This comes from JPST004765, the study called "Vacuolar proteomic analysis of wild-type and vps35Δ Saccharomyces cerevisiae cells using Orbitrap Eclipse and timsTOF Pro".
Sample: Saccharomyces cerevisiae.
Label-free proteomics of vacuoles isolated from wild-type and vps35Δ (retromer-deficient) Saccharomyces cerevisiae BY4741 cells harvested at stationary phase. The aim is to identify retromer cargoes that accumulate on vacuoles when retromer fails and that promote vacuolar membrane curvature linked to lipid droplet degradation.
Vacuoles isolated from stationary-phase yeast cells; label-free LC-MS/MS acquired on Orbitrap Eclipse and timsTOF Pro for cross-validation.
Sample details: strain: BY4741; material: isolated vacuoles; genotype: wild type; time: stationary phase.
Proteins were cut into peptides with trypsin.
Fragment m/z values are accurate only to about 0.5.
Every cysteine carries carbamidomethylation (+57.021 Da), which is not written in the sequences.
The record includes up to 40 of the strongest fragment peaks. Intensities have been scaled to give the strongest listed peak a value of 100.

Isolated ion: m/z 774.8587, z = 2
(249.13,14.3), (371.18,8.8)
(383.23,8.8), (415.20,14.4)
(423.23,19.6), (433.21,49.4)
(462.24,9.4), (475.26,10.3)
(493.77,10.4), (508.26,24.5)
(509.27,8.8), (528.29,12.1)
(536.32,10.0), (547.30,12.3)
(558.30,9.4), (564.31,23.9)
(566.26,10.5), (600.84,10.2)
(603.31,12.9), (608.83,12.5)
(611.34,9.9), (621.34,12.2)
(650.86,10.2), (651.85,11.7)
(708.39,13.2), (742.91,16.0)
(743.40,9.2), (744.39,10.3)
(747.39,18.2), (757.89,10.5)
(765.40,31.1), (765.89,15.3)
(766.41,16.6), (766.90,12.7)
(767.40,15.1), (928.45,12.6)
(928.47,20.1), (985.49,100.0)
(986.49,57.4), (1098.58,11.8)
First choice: M[+15.9949]TTTIGYGSLHAGSH
Estimated confidence: 99%
Next best: none found
PTMs: oxidation on M1; Precursor mass error: -0.6 ppm; Matched intensity: 66%; Bonds covered: 7 of 14; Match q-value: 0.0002; Protein match: Transketolase 1 (TKL1, P23254); Location: 246-260; Protein's organism: Saccharomyces cerevisiae; Peptide ends: one end was not made by the enzyme
Marked peaks:
b2	249.13
y4	371.18
y8²⁺	383.23
a4	423.23
b4-H2O	433.21
y5	508.26
y5 iso1	509.27
a5	536.32
b5	564.31
b6-H2O or y6-H2O	603.31
b6 or y6	621.34
y13²⁺	650.86
y7	708.39
y8-H2O	747.39
y8	765.40
precursor-H2O²⁺	765.89
y9 or b9	928.45
y10	985.49
y10 iso1	986.49
y11	1098.58